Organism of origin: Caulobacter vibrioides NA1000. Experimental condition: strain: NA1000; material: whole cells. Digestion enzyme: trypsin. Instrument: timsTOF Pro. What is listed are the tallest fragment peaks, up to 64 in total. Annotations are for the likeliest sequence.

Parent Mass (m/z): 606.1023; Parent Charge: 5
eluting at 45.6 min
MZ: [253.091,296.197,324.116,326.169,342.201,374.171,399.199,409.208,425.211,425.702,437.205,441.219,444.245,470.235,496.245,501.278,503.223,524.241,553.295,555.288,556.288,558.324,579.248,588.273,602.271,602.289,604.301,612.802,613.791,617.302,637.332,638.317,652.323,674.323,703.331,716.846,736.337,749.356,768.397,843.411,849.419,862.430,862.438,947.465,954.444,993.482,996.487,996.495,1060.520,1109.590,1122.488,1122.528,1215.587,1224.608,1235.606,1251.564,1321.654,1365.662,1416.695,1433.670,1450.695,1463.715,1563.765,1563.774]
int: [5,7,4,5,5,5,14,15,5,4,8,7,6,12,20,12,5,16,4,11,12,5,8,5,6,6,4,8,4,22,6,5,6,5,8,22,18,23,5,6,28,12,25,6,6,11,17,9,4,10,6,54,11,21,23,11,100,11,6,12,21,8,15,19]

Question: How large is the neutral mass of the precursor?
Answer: In daltons, 3025.475, from (m/z − 1.00728) × 5.

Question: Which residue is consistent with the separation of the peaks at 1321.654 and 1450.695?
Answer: The difference is 129.041, which corresponds to glutamate (E), residue mass 129.043.

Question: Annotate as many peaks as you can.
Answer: 399.199 is y3, 470.235 is y4, 736.337 is y6, 849.419 is y7, 425.211 is y7^2, 996.487 is y8, 555.288 is y9^2, 1224.608 is y10, 612.802 is y10^2, 1321.654 is y11, 441.219 is y11^3, 1450.695 is y12, 1563.774 is y13, 524.241 is b5, 749.356 is b7, 862.438 is b8, 993.482 is b9, 1122.528 is b10, 1235.606 is b11, 1463.715 is b13, 652.323 is y11-18^2, 1433.670 is y12-17, 716.846 is y12-18^2, 674.323 is b12-17^2, 253.091 is DH internal, 326.169 is PDL internal, 342.201 is LEV internal, 374.171 is LME internal

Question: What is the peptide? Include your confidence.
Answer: GLDHTPQLMELEVIEPDLFLEHAHDK
How sure: confident, 99%

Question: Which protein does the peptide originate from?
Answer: ATP-grasp domain protein (CCNA_03848, A0A0H3CDC5), residues 247 to 272.